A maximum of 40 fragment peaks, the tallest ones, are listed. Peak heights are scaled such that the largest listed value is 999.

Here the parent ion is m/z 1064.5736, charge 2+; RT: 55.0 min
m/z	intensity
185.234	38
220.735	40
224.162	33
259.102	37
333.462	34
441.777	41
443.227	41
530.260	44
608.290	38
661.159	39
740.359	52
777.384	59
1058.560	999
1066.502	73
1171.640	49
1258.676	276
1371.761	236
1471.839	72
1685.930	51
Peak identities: 259.10 = b3 | 443.23 = b5 | 530.26 = b6 | 740.36 = b8-NH3 | 1058.56 = y9 | 1171.64 = y10 | 1258.68 = y11 | 1371.76 = y12 | 1685.93 = y15
Sequences that fit:
1. NSGLASQVISLPPFQVDLSR: 0.45
2. NSGLASQVISIPPFQVDLSR: 0.45
These differ only by I and L, which have the same mass.
Neutral mass: 2127.133 Da

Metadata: Proteolysis: trypsin. Data acquired on Q Exactive Plus.